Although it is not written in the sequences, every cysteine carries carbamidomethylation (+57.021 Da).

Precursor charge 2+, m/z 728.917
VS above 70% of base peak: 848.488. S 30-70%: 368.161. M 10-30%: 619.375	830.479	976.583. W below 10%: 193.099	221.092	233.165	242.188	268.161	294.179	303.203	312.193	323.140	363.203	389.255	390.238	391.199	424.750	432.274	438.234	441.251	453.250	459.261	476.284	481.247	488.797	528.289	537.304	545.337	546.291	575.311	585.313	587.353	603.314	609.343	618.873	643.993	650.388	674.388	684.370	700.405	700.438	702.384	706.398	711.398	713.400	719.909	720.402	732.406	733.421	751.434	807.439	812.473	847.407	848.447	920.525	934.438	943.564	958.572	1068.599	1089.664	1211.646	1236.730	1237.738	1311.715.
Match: GYFIKPTIFSGVK
Est. probability: 0.99
Formula: C72H109N15O17 | Calculated mass: 1455.8126 Da | Intensity explained: 85% | Bonds covered: 11 of 12 | Precursor neutral mass: 1455.819 Da
Identified fragments: {"848.488": "y8", "368.161": "b3", "976.583": "y9", "619.375": "y11++ isotope", "830.479": "y8-H2O", "481.247": "b4", "618.873": "y11++", "537.304": "y5", "488.797": "y9++", "1089.664": "y10", "390.238": "y4", "751.434": "y7", "720.402": "precursor-NH3++", "650.388": "y6", "920.525": "b8", "453.250": "a4", "603.314": "internal PTIFSG", "221.092": "b2", "700.405": "y12++", "545.337": "y10++", "312.193": "internal PTI", "303.203": "y3", "1237.738": "y11 isotope", "389.255": "internal FIK", "719.909": "precursor-H2O++", "424.750": "y8++", "1236.730": "y11", "958.572": "y9-H2O", "807.439": "b7", "706.398": "b6", "459.261": "internal PTIF", "546.291": "internal PTIFS", "1211.646": "b11", "242.188": "internal IK", "193.099": "a2", "391.199": "internal FSGV", "609.343": "b5", "733.421": "y7-H2O"}

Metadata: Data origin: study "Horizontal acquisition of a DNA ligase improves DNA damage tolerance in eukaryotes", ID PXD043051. The sample material stems from Adineta vaga. Sample details: material: whole animal soluble protein extract. Protein digestion was performed with trypsin. What were the spectra measured on? timsTOF Pro.